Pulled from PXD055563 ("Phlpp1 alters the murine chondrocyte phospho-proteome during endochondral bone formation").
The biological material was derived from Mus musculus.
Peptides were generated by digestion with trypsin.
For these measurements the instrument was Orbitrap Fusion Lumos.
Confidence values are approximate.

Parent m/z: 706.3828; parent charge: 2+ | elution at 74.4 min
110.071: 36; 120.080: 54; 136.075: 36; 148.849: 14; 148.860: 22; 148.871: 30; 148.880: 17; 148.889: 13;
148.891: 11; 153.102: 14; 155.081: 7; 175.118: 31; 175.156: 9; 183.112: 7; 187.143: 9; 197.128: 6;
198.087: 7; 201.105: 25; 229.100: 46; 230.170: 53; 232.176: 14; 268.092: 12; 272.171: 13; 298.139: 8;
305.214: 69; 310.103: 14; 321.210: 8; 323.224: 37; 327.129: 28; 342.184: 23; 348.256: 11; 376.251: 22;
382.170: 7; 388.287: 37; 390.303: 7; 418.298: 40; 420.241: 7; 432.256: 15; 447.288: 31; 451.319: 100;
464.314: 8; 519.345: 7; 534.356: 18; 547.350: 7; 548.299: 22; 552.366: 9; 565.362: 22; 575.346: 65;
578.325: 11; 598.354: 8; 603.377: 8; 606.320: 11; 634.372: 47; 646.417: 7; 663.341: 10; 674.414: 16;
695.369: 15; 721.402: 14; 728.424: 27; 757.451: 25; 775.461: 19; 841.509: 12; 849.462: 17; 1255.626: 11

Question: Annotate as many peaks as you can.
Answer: y1 451.319 | y2 565.362 | y3 728.424 | y4 841.509 | b3 327.129 | y2-18 547.350 | b3-17 310.103 | imm(Y) 136.075 | intact tag 305.214

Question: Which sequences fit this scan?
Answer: NDPMLLYNK[+304.2071] (confident)

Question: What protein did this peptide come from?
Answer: Neprilysin (Mme, Q61391), residues 294 to 302.

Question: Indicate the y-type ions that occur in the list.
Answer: y1, y2, y3 and y4.